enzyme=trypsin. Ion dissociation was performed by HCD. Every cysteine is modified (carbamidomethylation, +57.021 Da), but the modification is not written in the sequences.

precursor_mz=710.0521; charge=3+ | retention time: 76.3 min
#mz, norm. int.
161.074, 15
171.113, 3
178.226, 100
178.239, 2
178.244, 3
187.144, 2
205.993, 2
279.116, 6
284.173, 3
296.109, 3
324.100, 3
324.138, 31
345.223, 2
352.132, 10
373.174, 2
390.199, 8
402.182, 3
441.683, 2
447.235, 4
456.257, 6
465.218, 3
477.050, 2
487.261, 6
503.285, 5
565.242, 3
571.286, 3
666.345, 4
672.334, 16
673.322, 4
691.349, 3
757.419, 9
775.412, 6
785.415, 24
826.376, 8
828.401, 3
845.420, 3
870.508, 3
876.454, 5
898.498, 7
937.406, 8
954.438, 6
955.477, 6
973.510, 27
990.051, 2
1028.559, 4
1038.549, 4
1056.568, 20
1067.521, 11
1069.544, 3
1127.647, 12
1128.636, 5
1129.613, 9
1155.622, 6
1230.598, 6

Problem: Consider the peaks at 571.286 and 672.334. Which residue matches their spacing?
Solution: Taking the difference yields 101.048, in agreement with threonine (T), residue mass 101.048.

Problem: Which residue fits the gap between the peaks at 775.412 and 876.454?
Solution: Measured gap 101.042 versus residue mass 101.048: a match to threonine (T).

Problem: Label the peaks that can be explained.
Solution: 973.51 (y8), 785.42 (b7), 1056.57 (b10), 672.33 (b6), 1127.65 (a11), 1129.61 (y10), 757.42 (a7), 898.50 (b8), 456.26 (b4), 1155.62 (b11), 775.41 (y6), 487.26 (y8^2+), 876.45 (y7), 447.24 (y3), 1038.55 (b10-18), 870.51 (a8), 571.29 (b5), 284.17 (y2)

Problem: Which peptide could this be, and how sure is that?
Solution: RALN[Deamidated]DTIITGVPTTINYHK - fairly high, 95%

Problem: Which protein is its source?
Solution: Biotin carboxylase, chloroplastic (CAC2, O04983), residues 477 to 495; the same sequence is also encoded elsewhere (other genes: 4).

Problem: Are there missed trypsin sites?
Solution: 1 missed: after R1.

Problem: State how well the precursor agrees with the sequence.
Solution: The calculated m/z comes out at 710.0514, for an error of +1.0 ppm.

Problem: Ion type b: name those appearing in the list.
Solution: b4, b5, b6, b7, b8, b10 and b11.